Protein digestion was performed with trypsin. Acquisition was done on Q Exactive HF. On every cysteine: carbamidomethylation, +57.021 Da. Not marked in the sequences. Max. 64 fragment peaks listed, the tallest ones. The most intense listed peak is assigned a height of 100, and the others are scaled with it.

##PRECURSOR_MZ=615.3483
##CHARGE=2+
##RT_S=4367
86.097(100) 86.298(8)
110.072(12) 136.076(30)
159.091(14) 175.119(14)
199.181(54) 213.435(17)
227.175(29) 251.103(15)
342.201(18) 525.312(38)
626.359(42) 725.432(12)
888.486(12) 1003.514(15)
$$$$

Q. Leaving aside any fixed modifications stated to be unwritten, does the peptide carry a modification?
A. The answer is no.

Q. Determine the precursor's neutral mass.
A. It is 1228.682 Da, since (m/z − 1.00728) × 2 gives that value.

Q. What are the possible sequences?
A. LLDYVTPPGVR, very strong

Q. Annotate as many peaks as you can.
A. 175.119 (y1+) | 525.312 (y5+) | 626.359 (y6+) | 725.432 (y7+) | 888.486 (y8+) | 1003.514 (y9+) | 227.175 (b2+) | 342.201 (b3+) | 199.181 (a2+) | 86.097 (immonium L/I) | 136.076 (immonium Y)